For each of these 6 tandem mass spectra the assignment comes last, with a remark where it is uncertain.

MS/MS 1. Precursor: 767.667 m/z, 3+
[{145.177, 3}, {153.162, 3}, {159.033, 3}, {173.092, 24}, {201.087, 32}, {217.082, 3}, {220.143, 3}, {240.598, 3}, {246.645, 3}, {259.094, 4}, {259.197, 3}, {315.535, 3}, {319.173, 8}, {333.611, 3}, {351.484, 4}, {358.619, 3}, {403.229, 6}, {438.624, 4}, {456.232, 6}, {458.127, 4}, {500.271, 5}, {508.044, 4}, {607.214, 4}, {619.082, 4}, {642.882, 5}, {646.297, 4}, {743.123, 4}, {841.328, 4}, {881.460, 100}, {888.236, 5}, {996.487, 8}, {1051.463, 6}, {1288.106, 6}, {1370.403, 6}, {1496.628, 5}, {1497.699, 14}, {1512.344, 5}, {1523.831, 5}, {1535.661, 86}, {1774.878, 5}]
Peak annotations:
319.17 y3 +SGR
456.23 y4 +H
881.46 y8
996.49 y9 +D
1497.70 y14
201.09 b2 +AE
173.09 a2
217.08 ES internal
259.09 EE internal
Interpretation: AESESDGQAEETADPQSLHSGR - high, 90%
Intensity explained: 49% | Backbone bonds with an ion: 6 of 21 | From protein: Eukaryotic translation initiation factor 4 gamma 3 (Eif4g3, Q80XI3) | Location: 468-489 | Neutral mass: 2299.979 Da

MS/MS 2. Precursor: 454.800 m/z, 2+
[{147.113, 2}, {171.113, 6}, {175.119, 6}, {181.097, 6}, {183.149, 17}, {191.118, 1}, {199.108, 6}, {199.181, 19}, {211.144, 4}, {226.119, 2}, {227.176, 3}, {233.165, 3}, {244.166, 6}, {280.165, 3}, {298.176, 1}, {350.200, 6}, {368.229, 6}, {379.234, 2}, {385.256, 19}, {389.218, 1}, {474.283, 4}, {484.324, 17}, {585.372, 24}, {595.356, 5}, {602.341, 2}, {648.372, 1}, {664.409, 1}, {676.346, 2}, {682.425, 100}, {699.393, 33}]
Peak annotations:
175.12 y1 +R
385.26 y3 +PL
484.32 y4 +V
585.37 y5 +T
682.43 y6 +P
227.18 b2 +LI
368.23 y3-NH3
664.41 y6-H2O
199.18 a2
171.11 PT-CO internal
181.10 PT-H2O internal
183.15 IP-CO internal
199.11 PT internal
211.14 IP internal
280.17 PTV-H2O internal
298.18 PTV internal
Interpretation: LIPTVPLR - high, 90%
Intensity explained: 77% | Backbone bonds with an ion: 5 of 7 | From protein: RNA N(6)-adenosine-methyltransferase METTL16 (Mettl16, Q9CQG2) | Location: 75-82 | Neutral mass: 907.585 Da

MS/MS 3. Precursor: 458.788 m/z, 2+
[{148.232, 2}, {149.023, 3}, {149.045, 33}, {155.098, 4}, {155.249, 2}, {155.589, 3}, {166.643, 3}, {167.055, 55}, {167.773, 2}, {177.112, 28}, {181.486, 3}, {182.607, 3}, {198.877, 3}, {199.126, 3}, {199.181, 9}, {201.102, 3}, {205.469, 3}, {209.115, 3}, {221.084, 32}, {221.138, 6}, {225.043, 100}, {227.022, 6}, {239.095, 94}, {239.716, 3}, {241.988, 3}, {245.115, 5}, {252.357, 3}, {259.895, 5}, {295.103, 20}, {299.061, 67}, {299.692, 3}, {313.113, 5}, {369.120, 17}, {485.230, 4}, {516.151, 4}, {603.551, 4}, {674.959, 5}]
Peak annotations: no assignments
Interpretation: no reliable match
Neutral mass: 915.561 Da

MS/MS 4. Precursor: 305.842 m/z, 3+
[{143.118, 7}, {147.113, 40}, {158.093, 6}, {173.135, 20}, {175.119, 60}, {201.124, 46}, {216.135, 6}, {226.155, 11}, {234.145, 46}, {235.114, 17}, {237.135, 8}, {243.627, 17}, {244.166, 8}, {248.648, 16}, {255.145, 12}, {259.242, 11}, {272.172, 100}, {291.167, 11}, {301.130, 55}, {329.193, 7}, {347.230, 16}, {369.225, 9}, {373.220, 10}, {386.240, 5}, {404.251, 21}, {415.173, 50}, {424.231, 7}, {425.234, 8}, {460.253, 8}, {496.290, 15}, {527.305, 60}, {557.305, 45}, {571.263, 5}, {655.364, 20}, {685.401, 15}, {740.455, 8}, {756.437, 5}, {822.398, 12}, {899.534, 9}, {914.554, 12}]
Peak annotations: no assignments
Interpretation: not identified
Neutral mass: 914.504 Da

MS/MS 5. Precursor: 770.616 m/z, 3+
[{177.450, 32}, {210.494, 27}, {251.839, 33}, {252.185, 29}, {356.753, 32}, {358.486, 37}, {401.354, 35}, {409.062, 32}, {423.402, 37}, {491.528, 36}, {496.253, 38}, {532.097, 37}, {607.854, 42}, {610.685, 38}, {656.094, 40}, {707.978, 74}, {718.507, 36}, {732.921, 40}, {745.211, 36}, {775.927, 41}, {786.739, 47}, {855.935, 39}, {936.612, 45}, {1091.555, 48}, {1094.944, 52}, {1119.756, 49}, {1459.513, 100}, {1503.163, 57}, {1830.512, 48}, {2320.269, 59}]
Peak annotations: no assignments
Interpretation: no reliable match
Neutral mass: 2308.826 Da

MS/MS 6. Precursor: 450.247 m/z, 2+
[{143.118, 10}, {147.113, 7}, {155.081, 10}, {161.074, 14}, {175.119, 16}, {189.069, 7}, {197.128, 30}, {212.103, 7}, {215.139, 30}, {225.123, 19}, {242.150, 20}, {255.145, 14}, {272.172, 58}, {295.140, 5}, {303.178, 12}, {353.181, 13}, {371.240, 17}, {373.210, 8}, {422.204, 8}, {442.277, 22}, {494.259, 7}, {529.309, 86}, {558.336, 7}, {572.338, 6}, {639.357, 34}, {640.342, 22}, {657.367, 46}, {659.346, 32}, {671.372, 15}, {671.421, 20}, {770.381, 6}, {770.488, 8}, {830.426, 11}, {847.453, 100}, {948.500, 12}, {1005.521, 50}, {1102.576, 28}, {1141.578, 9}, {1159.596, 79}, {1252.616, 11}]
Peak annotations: no assignments
Interpretation: not identified
Neutral mass: 898.479 Da

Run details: This sample is of Mus musculus origin. Proteolytic enzyme: trypsin. Recorded on Q Exactive HF. These are deconvoluted peaks, so an ion of higher charge, the precursor included, can appear at its 1+ m/z.